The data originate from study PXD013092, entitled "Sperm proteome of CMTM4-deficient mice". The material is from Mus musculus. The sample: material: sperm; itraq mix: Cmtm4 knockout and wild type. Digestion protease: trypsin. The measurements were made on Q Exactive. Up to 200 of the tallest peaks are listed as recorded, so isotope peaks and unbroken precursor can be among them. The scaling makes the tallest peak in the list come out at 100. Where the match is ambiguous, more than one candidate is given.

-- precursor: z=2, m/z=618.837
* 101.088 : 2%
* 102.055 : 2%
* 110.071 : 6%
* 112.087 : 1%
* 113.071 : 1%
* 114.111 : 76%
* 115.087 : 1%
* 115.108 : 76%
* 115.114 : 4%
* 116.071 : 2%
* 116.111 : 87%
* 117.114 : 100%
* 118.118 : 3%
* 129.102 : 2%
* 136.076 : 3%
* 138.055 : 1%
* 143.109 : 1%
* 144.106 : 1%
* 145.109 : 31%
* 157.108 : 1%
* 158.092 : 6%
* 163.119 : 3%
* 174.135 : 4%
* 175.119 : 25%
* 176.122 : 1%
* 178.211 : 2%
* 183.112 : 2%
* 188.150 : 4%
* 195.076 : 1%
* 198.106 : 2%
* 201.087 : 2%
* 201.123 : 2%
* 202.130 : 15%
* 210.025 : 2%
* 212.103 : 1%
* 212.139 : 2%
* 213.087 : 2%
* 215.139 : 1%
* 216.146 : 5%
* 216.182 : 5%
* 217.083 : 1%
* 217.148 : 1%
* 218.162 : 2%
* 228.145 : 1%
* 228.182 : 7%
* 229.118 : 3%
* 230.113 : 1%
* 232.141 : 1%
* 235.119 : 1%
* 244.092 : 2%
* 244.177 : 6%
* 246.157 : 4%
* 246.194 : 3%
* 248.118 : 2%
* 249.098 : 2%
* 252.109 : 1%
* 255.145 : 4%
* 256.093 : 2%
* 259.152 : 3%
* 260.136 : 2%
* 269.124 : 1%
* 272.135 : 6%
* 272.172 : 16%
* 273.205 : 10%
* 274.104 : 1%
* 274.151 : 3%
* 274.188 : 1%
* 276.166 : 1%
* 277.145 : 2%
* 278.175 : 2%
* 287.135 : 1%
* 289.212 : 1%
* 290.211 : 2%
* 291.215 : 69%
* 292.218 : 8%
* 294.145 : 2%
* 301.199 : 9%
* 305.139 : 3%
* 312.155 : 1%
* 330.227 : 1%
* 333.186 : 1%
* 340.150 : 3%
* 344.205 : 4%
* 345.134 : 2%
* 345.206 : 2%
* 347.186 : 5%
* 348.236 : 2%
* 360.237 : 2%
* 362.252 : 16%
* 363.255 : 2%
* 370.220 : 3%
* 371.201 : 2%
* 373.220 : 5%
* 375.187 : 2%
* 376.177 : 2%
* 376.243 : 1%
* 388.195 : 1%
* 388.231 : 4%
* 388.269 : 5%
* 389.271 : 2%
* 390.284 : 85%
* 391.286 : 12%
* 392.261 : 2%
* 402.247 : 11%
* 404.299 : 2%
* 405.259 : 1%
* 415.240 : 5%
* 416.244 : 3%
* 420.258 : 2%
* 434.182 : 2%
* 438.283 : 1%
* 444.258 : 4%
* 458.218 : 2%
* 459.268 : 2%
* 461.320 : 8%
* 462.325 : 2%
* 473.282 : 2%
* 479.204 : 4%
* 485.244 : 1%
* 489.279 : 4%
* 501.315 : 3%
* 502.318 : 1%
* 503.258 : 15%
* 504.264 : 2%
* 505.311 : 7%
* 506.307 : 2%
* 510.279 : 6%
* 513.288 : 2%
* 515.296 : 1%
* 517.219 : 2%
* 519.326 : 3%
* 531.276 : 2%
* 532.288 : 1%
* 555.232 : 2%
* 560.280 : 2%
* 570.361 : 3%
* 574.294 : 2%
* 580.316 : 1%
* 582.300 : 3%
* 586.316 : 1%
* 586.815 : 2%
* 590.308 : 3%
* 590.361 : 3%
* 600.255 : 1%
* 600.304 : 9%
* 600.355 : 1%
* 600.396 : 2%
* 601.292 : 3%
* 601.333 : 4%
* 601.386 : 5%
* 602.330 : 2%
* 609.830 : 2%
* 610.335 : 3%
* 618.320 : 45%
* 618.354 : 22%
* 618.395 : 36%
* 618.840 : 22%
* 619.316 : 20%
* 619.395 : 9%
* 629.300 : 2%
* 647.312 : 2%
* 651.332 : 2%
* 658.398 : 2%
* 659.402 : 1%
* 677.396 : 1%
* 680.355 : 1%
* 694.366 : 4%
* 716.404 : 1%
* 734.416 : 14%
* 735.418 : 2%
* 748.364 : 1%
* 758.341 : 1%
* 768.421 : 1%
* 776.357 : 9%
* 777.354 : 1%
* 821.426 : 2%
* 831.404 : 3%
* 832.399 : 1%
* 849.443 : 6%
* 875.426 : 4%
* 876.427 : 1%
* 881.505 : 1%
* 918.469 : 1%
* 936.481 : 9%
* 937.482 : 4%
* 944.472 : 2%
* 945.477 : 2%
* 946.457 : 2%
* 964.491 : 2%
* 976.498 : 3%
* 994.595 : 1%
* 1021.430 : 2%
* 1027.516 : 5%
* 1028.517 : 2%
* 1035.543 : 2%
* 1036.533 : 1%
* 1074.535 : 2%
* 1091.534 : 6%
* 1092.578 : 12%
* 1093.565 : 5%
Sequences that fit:
1. [iTRAQ4plex]-GVSDGSEVAK[iTRAQ4plex] [very strong]
Formula: C46[13C]6H89N13[15N]2O19 | Matched intensity: 52% | Backbone bonds with an ion: 9 of 9 | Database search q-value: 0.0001 | Cleavage: one end was not made by the enzyme | Residues the ladder does not order: none
Assignments: 291.215 -> y1 | 362.252 -> y2 | 461.320 -> y3 | 590.361 -> y4 | 677.396 -> y5 | 734.416 -> y6 | 849.443 -> y7 | 936.481 -> y8 | 1035.543 -> y9 | 202.130 -> b1 | 301.199 -> b2 | 388.231 -> b3 | 503.258 -> b4 | 560.280 -> b5 | 647.312 -> b6 | 776.357 -> b7 | 875.426 -> b8 | 946.457 -> b9 | 274.188 -> y1-NH3 | 716.404 -> y6-H2O | 918.469 -> y8-H2O | 370.220 -> b3-H2O | 485.244 -> b4-H2O | 629.300 -> b6-H2O | 758.341 -> b7-H2O | 174.135 -> a1 | 273.205 -> a2 | 360.237 -> a3 | 532.288 -> a5 | 619.316 -> a6 | 748.364 -> a7 | 609.830 -> precursor-H2O^2+ | 618.840 -> precursor^2+ | 256.093 -> int GSE-H2O | 274.104 -> int GSE | 102.055 -> imm(E) | 145.109 -> whole tag | 114.111 -> reporter | 115.108 -> reporter | 115.114 -> reporter | 116.111 -> reporter | 117.114 -> reporter | 118.118 -> reporter 13C | 292.218 -> y1 13C | 363.255 -> y2 13C | 462.325 -> y3 13C | 504.264 -> b4 13C | 735.418 -> y6 13C | 777.354 -> b7 13C | 876.427 -> b8 13C | 937.482 -> y8 13C